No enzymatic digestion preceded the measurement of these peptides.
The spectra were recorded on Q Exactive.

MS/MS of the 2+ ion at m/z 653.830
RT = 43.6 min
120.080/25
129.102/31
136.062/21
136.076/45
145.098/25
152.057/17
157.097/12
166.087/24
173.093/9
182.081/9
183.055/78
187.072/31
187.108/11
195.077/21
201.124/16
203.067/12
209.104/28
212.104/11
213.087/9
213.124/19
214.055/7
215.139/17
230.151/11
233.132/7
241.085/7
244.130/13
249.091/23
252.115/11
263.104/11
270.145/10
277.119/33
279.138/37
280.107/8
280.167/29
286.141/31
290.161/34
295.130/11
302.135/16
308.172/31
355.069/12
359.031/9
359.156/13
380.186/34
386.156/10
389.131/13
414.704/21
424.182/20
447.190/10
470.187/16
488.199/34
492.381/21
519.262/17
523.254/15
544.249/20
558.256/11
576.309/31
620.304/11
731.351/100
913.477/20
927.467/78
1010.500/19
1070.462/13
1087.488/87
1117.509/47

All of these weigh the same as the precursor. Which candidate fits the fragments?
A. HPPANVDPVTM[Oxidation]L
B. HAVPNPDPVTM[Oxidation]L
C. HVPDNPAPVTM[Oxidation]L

HAVPNPDPVTM[Oxidation]L, candidate B. Compare the matched b and y ions: 6 for A, 9 for B and 6 for C.

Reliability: 99%
Fragment matches: 209.104 -> b2, 215.139 -> y2-CH4SO, 279.138 -> y2, 290.161 -> b3-H2O, 308.172 -> b3, 380.186 -> y3, 414.704 -> b8 2+, 424.182 -> internal PNPD, 519.262 -> b5, 576.309 -> y5, 620.304 -> internal PNPDPV, 731.351 -> b7, 927.467 -> b9, 1010.500 -> b10-H2O